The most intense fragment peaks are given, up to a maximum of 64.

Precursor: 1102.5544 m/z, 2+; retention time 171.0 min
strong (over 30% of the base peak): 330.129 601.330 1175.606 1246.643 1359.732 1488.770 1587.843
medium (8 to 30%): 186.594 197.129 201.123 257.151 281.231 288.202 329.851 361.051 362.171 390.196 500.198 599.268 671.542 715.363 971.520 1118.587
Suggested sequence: STVDDVVELAGFQLESPELR (confidence 90%)
Calculated mass: 2203.1008 Da; Error: -3.0 ppm; Cleavages seen: 9 of 19; Source protein: Replication restart protein PriA (priA, Q8KD67); Residues: 111-130; Organism: Chlorobaculum tepidum
Peaks accounted for: TV internal 201.123, y2 288.202, VDD internal 330.129, b5-H2O 500.198, b6-H2O 599.268, y5 601.330, y8 971.520, y9 1118.587, y10 1175.606, y11 1246.643, y12 1359.732, y13 1488.770, y14 1587.843

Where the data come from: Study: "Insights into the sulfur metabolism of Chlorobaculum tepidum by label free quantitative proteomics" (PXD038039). Biological source: Chlorobaculum tepidum TLS. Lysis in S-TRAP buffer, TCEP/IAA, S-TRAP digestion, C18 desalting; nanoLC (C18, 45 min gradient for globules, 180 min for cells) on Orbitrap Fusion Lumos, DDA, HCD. Experimental condition: material: whole cell lysate; time: 40 hours post incubation. The peptides come from proteins digested with trypsin. The data were collected using HCD fragmentation.